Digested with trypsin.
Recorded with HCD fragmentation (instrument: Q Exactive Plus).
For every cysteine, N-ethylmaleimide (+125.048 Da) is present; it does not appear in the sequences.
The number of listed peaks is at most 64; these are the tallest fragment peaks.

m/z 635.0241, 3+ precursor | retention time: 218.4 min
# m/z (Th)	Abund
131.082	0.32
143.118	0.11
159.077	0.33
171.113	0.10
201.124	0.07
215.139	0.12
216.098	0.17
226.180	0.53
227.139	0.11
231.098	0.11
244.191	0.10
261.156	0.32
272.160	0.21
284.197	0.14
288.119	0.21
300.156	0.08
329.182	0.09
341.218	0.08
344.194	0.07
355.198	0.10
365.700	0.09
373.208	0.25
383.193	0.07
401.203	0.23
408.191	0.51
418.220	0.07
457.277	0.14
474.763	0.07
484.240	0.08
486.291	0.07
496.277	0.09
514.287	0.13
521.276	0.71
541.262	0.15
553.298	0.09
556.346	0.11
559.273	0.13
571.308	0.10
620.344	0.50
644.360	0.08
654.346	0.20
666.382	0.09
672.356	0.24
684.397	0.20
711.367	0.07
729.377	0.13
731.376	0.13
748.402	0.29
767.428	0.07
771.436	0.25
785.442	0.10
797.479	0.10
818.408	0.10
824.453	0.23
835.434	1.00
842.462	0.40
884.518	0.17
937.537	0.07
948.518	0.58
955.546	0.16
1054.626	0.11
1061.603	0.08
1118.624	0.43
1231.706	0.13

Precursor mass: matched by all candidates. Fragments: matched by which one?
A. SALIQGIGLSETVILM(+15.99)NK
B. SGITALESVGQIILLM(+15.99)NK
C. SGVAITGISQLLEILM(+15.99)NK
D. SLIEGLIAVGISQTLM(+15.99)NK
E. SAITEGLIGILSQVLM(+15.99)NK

E = SAITEGLIGILSQVLM(+15.99)NK.

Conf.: 0.99
Assigned peaks: 835.434: y7, 521.276: y4, 948.518: y8, 408.191: y3, 620.344: y5, 1118.624: y10, 842.462: b9, 159.077: b2, 131.082: y2++, 261.156: y2, 748.402: y6, 373.208: b4, 771.436: y7-CH4SO, 672.356: b7, 824.453: b9-H2O, 401.203: internal-ITEG, 272.160: b3, 288.119: internal-TEG, 654.346: b7-H2O, 216.098: internal-SQ, 884.518: y8-CH4SO, 955.546: b10, 541.262: b6-H2O, 457.277: y4-CH4SO, 284.197: internal-GLI, 559.273: b6, 1231.706: y11, 731.376: y6-NH3, 215.139: internal-IT, 1054.626: y10-CH4SO, 231.098: internal-TE, 143.118: internal-GL-CO, 556.346: y5-CH4SO, 355.198: b4-H2O, 785.442: b8, 818.408: y7-NH3, 171.113: internal-GL, 329.182: internal-LSQ, 300.156: internal-EGL, 484.240: b5-H2O, 341.218: internal-QVL, 644.360: a7, 1061.603: y9, 937.537: b10-H2O, 418.220: y7++, 474.763: y8++, 767.428: b8-H2O, 201.124: internal-LS, 344.194: y3-CH4SO